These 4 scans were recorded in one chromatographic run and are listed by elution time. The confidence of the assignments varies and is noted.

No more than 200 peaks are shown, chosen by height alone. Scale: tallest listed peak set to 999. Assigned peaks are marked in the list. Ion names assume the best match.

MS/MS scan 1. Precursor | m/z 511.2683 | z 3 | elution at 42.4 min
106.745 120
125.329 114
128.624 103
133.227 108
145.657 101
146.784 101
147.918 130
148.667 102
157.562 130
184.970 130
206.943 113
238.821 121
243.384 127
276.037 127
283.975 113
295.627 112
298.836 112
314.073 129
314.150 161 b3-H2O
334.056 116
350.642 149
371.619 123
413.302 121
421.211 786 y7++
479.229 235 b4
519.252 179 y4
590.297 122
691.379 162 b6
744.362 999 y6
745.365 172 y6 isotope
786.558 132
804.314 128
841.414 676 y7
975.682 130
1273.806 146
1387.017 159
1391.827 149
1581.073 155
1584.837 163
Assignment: PFSFLVPPQESQR
Estimated confidence: 90%
Also possible: none
Cleavages seen: 4 of 12 | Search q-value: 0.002 | Protein's organism: Glycine max | Precursor neutral mass: 1530.783 Da | Order not fixed by the main ion series: P1-F4, L5-V6, P8-Q9, E10-R13

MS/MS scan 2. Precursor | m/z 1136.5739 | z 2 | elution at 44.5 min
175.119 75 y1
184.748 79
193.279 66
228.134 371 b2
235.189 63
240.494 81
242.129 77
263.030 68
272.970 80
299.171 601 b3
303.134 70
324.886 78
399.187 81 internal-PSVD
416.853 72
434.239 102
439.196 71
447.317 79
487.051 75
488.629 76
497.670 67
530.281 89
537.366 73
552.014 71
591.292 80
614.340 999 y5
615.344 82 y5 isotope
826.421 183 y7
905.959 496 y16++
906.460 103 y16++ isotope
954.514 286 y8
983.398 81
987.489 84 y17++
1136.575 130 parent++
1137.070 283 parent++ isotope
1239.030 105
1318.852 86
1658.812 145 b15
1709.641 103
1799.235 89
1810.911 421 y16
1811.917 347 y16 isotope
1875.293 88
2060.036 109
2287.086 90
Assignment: INAYPSVDLVMDKPN[Deamidated]GPVWR
Estimated confidence: 90%
Also possible: none
Cleavages seen: 7 of 19 | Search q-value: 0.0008 | Precursor neutral mass: 2271.133 Da | Order not fixed by the main ion series: I1-N2, P5-D12, P14-N15, G16-W19

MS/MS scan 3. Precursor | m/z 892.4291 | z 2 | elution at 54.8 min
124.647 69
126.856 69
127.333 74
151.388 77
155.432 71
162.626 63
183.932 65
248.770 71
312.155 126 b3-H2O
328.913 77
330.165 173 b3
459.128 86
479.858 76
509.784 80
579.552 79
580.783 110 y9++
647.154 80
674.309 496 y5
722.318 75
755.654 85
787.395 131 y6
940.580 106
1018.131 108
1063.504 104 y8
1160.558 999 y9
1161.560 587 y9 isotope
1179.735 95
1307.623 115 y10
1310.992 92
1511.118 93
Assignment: ESLFFPFELPSEE[Carbamidomethyl]R
Estimated confidence: 20%
Also possible: ESLFFPFELPSE[Carbamidomethyl]ER (confidence 20%)
Precursor neutral mass: 1782.844 Da

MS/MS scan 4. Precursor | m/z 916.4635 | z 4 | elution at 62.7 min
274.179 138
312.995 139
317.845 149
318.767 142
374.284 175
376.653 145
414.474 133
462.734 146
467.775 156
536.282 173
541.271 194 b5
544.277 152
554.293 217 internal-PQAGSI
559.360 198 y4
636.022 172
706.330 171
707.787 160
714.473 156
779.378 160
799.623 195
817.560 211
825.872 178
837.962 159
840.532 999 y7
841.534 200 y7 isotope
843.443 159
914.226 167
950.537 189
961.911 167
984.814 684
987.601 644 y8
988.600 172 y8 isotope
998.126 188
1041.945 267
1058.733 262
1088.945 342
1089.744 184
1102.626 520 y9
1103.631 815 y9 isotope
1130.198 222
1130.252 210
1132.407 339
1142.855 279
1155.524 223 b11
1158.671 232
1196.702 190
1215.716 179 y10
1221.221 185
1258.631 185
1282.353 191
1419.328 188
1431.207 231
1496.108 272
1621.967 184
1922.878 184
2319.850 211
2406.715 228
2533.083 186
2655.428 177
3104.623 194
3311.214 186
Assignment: QNIGQN[Deamidated]SSPDIYNPQAGSITTATSLDFPALWLLK as its M+1 isotope
Estimated confidence: 50%
Also possible: QNIGQNSSPDIYN[Deamidated]PQAGSITTATSLDFPALWLLK as its M+1 isotope (confidence 5%)
Precursor neutral mass: 3661.825 Da (M+1 peak)

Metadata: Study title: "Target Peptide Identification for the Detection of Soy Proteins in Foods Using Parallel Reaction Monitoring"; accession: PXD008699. Species sampled: Glycine max. Recorded for this sample: material: seed (soy ingredient); extract: Tris-HCl urea DTT PVPP buffer, tryptic digest. Proteolysis: trypsin. Instrument and fragmentation method: Q Exactive, HCD.